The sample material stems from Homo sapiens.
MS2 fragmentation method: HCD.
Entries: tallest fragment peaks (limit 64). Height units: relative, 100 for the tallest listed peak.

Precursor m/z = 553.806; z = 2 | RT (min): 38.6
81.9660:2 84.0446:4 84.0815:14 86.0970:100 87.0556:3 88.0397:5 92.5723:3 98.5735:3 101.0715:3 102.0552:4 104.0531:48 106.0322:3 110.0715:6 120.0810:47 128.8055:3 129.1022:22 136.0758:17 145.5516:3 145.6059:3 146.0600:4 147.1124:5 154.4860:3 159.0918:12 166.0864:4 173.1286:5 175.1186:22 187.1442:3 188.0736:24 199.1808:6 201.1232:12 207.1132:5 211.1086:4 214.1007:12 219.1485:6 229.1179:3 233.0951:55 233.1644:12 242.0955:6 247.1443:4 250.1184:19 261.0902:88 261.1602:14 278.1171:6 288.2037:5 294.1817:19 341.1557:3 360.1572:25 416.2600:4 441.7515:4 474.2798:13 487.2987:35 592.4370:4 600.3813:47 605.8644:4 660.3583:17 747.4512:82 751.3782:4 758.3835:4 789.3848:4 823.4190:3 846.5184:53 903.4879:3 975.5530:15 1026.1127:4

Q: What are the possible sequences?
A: MEVFLAQLR [0.99]

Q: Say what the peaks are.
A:
m/z 84.0446: imm(E-H2O)
m/z 86.0970: imm(L/I)
m/z 101.0715: imm(Q)
m/z 102.0552: imm(E)
m/z 104.0531: imm(M)
m/z 120.0810: imm(F)
m/z 175.1186: y1
m/z 201.1232: int EV-CO
m/z 211.1086: int EV-H2O
m/z 219.1485: int VF-CO
m/z 229.1179: int EV
m/z 233.0951: a2
m/z 233.1644: int FL-CO
m/z 247.1443: int VF
m/z 261.0902: b2
m/z 261.1602: int FL
m/z 288.2037: y2
m/z 360.1572: b3
m/z 416.2600: y3
m/z 487.2987: y4
m/z 600.3813: y5
m/z 747.4512: y6
m/z 846.5184: y7
m/z 975.5530: y8

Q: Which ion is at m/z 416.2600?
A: Ion: y3. m/z: 416.2600. Corresponds to the last 3 residues (QLR), charge 1+.

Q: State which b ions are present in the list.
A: b2 and b3.

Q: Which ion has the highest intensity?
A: What appears at m/z 86.0970 is imm(L/I), namely the immonium ion of leucine or isoleucine.

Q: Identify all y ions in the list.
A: y1, y2, y3, y4, y5, y6, y7 and y8.